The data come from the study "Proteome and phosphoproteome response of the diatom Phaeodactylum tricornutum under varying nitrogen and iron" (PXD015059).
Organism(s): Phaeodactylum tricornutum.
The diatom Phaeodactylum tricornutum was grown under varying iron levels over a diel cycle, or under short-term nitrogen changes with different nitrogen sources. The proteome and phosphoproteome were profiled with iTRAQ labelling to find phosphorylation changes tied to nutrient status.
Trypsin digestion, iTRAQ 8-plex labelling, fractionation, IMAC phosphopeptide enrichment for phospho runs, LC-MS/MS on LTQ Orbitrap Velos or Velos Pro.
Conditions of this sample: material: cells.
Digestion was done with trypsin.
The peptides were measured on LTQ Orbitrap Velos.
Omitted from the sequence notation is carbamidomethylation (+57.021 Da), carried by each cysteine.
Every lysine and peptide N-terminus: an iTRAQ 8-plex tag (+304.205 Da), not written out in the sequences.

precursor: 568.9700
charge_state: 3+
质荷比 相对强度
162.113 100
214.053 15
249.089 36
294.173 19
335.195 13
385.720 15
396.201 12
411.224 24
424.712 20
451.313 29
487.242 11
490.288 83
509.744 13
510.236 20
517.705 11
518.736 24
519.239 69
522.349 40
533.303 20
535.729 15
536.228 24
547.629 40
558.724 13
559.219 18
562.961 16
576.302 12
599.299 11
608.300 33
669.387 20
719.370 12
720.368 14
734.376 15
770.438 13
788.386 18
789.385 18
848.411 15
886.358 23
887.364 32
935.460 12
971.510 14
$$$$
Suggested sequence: ANPM[Oxidation]GGSTM[Oxidation]AK (0.99)
PTMs: oxidation on M4 and oxidation on M9; Chemical formula: C56[13C]14H121N19[15N]2O23S2; Monoisotopic mass: 1703.8796 Da; Mass error: +5.0 ppm; Intensity explained: 40%; Neutral mass: 1703.888 Da; Stretches of unproven order: A1-N2, P3-M4
Fragment ions:
| m/z | ion |
|---|---|
| 451.313 | y1 |
| 522.349 | y2 |
| 669.387 | y3 |
| 335.195 | y3²⁺ |
| 770.438 | y4 |
| 385.720 | y4²⁺ |
| 971.510 | y7 |
| 608.300 | y9²⁺ |
| 490.288 | b2 |
| 734.376 | b4 |
| 848.411 | b6 |
| 935.460 | b7 |
| 576.302 | y9-CH4SO²⁺ |
| 599.299 | y9-H2O²⁺ |
| 547.629 | precursor-CH4SO³⁺ |
| 562.961 | precursor-H2O³⁺ |